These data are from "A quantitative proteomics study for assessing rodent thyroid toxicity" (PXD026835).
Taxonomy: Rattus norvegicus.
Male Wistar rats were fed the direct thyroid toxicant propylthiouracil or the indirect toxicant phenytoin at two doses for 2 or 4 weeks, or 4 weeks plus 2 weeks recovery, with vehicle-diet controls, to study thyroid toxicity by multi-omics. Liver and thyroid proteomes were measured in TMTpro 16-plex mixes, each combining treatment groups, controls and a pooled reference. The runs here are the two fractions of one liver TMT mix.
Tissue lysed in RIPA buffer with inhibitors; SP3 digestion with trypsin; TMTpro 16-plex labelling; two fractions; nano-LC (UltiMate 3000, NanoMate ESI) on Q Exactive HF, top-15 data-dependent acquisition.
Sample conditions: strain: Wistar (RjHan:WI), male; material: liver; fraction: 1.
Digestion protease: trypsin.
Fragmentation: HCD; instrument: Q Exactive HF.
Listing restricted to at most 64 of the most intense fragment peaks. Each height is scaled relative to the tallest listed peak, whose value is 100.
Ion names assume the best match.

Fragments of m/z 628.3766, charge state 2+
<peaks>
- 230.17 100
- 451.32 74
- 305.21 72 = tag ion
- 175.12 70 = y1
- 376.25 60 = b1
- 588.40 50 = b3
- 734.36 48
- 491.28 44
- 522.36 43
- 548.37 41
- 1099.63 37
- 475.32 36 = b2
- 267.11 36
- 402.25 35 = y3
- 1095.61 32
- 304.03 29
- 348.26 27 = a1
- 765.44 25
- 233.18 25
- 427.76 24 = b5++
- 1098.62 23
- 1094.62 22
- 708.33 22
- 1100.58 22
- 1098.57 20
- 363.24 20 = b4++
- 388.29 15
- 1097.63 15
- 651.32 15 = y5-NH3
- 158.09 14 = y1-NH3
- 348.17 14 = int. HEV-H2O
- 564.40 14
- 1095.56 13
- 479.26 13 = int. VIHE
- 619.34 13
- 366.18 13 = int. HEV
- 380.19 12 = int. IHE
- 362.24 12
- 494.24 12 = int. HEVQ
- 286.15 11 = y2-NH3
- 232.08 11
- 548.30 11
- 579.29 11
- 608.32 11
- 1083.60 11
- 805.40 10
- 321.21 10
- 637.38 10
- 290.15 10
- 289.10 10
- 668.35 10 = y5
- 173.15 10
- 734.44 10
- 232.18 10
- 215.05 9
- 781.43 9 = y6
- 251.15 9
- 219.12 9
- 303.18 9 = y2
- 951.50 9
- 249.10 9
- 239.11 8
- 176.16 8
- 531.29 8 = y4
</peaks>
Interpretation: (tmtpro)-AVIHEVQR
Estimated confidence: 0.95
Calculated mass: 1254.7369 Da | Precursor mass error: +1.4 ppm | Intensity explained: 37% | Stretches of unproven order: none